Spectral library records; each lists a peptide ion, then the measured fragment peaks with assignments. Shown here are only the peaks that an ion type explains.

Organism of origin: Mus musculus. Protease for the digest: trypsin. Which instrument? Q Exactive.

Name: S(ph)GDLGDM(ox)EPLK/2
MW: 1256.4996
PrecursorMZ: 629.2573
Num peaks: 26
127.050 6 b2-H3PO4
130.085 7 y1-NH3
147.112 17 y1
171.111 1 internal-LG
183.149 2 internal-PL-CO
211.143 4 internal-PL
225.026 24 b2
242.076 100 b3-H3PO4
260.196 4 y2
277.085 2 internal-M(ox)E
339.238 4 y3-H2O
340.052 29 b3
355.160 5 b4-H3PO4
357.248 44 y3
459.734 8 y8++
468.281 5 y4-H2O
569.329 10 y5-CH4SO
580.267 9 p-H3PO4++
633.327 15 y5
684.355 6 y6-CH4SO
741.378 38 y7-CH4SO
748.357 13 y6
803.294 3 b8-H3PO4
805.373 72 y7
854.460 26 y8-CH4SO
918.454 31 y8
Match probability: 99%